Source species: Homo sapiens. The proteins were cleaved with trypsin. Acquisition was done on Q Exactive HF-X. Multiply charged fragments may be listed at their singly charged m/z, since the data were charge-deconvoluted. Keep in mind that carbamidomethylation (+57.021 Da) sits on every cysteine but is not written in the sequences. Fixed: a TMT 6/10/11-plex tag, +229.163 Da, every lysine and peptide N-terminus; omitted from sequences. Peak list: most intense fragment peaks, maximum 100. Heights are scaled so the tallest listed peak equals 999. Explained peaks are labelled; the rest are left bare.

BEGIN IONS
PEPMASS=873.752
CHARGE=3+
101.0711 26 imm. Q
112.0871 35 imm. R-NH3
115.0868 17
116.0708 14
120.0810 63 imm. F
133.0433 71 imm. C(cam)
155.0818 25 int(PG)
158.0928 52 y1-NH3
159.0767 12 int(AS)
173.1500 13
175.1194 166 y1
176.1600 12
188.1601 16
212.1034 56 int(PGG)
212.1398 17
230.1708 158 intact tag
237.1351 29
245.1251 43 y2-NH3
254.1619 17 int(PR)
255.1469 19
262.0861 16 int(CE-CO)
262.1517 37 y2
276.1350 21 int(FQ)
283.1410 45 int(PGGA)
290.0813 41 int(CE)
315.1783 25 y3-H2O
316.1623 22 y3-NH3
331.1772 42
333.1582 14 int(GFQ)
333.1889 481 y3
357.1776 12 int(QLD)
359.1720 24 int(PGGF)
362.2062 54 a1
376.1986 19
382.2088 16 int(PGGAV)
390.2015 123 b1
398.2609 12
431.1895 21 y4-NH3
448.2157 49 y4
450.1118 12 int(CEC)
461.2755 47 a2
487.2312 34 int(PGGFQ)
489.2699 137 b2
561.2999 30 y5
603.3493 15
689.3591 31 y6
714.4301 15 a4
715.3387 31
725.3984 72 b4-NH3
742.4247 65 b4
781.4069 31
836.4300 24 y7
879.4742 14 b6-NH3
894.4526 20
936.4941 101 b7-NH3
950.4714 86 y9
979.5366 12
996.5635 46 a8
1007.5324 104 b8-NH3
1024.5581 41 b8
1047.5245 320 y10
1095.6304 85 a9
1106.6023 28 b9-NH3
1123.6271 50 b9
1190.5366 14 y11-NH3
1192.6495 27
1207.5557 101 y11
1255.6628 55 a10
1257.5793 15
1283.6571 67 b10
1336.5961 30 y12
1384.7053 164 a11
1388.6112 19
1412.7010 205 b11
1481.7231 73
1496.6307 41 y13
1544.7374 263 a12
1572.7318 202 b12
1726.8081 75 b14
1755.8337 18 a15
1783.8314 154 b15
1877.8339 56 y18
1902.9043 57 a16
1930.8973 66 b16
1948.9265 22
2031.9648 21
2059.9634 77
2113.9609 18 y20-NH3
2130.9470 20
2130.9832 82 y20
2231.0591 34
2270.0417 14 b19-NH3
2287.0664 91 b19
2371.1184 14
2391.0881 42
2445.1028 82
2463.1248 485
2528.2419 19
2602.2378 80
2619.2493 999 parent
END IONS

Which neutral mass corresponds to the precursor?
Applying (m/z − 1.00728) × 3 yields 2618.234 Da.

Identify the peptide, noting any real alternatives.
  CVPRPGGAVCECPGGFQLDASR [confident, 99%]

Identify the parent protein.
Latent-transforming growth factor beta-binding protein 3 (LTBP3, Q9NS15), residues 1228 to 1249.

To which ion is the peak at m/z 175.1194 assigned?
m/z 175.1194 = y1; the last residue (R), charge 1+.

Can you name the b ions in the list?
b1, b2, b4, b8, b9, b10, b11, b12, b14, b15, b16 and b19.